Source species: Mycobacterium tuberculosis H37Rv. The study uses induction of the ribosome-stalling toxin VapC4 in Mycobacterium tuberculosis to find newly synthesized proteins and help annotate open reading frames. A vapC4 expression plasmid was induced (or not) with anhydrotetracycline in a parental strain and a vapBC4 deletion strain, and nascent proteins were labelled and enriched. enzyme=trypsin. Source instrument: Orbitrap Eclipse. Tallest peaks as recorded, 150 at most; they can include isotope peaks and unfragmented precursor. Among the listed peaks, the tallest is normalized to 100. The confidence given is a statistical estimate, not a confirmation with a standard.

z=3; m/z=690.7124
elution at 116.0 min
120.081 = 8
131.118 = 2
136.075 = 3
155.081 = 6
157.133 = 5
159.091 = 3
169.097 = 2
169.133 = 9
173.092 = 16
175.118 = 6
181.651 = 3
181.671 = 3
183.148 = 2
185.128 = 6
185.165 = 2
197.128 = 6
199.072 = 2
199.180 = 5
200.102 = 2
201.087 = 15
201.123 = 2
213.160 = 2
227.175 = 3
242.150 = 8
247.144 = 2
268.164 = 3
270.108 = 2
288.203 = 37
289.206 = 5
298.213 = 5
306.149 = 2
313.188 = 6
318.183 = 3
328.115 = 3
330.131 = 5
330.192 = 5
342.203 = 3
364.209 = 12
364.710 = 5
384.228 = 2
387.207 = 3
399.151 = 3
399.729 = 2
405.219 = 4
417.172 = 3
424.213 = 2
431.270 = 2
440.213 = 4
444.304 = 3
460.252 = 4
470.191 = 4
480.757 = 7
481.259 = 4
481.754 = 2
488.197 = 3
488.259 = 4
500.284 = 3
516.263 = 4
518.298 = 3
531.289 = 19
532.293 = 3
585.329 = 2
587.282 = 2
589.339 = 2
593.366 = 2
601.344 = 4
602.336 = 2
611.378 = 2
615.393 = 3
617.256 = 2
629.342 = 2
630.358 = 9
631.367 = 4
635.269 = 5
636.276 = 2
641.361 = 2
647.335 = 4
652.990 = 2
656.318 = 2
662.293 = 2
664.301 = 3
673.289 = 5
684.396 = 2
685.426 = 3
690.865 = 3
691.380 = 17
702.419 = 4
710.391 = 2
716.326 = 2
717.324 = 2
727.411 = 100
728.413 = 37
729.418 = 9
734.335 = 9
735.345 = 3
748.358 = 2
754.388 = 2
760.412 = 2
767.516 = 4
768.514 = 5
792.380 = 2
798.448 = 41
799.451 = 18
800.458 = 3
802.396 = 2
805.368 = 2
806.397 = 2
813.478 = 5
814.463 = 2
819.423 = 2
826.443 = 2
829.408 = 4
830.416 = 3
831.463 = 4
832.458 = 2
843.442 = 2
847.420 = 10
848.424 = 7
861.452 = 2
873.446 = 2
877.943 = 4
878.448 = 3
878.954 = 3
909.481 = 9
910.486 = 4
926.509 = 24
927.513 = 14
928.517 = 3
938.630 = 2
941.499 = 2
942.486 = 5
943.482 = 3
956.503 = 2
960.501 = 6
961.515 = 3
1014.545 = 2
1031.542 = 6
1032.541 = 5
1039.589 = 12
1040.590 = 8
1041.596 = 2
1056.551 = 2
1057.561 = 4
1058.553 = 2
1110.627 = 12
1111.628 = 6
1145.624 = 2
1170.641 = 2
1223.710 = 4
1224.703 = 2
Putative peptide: AEESAFVLLALQAPVAGDLR
Posterior probability: 99%
Other contenders: none close
PTMs: none
Molecular formula: C93H152N24O29
Error: -0.2 ppm
Intensity explained: 72%
Bonds covered: 16 of 19
Source protein: Phosphate-specific transport system accessory protein PhoU homolog 2 (phoU2, P9WI95)
Marked peaks: 727.411 y7, 798.448 y8, 288.203 y2, 728.413 y7 isotope, 926.509 y9, 531.289 y5, 799.451 y8 isotope, 173.092 a2, 201.087 b2, 927.513 y9 isotope, 1039.589 y10, 364.209 y7^2+, 1110.627 y11, 847.420 b8, 734.335 b7, 630.358 y6, 729.418 y7 2nd isotope, 169.133 int. PV-28, 909.481 y9-17, 242.150 int. LQ, 1040.590 y10 isotope, 120.081 imm. F, 848.424 b8 isotope, 960.501 b9, 1111.628 y11 isotope, 175.118 y1, 313.188 int. ALQ, 197.128 int. PV, 1031.542 b10, 185.128 int. LA, 364.710 y7^2+ isotope, 298.213 int. LLA, 289.206 y2 isotope, 942.486 b9-18, 157.133 int. LA-28, 635.269 b6, 199.180 int. LL-28, 330.131 b3, 1032.541 b10 isotope, 460.252 y4, 829.408 b8-18, 910.486 y9-17 isotope, 470.191 b5-18, 1223.710 y12, 440.213 int. PVAGD, 735.345 b7 isotope, 399.151 b4-18, 227.175 int. LL, 928.517 y9 2nd isotope, 488.197 b5, 532.293 y5 isotope, 943.482 b9-18 isotope, 800.458 y8 2nd isotope, 830.416 b8-18 isotope, 318.183 int. AFV, 268.164 int. APV, 636.276 b6 isotope, 384.228 int. ALQA, 185.165 int. VL-28, 819.423 a8, 716.326 b7-18, 1224.703 y12 isotope, 1041.596 y10 2nd isotope, 200.102 int. QA, 717.324 b7-18 isotope, 399.729 y8^2+, 617.256 b6-18, 169.097 int. AP, 247.144 int. FV, 213.160 int. VL